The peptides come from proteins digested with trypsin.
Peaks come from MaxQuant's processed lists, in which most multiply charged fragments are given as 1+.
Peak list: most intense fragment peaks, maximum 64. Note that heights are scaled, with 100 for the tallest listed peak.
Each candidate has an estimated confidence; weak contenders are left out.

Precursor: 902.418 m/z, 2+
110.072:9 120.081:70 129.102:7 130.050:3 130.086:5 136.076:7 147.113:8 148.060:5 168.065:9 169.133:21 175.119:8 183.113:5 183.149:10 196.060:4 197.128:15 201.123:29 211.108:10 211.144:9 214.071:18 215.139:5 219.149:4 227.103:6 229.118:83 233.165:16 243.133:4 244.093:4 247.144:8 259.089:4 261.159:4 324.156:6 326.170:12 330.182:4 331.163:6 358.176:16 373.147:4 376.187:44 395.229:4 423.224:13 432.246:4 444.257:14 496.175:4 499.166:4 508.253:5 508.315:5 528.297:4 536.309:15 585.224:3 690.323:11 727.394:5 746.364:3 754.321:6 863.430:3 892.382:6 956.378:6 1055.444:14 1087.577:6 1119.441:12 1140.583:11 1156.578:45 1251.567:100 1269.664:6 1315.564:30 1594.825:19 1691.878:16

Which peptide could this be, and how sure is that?
EVFIPVYSDMDVSM(ox)R - 0.95

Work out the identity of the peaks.
120.081 imm F; 136.076 imm Y; 175.119 y1; 201.123 a2; 211.108 b2-H2O; 229.118 b2; 358.176 b3-H2O; 376.187 b3; 444.257 y4-CH4SO; 508.253 y4; 690.323 y6-CH4SO; 754.321 y6; 892.382 y8-CH4SO; 956.378 y8; 1055.444 y9-CH4SO; 1119.441 y9; 1251.567 y11-CH4SO; 1315.564 y11

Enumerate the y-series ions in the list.
y1, y4, y6, y8, y9 and y11.

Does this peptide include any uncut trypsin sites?
No, none.

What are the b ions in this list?
b2 and b3.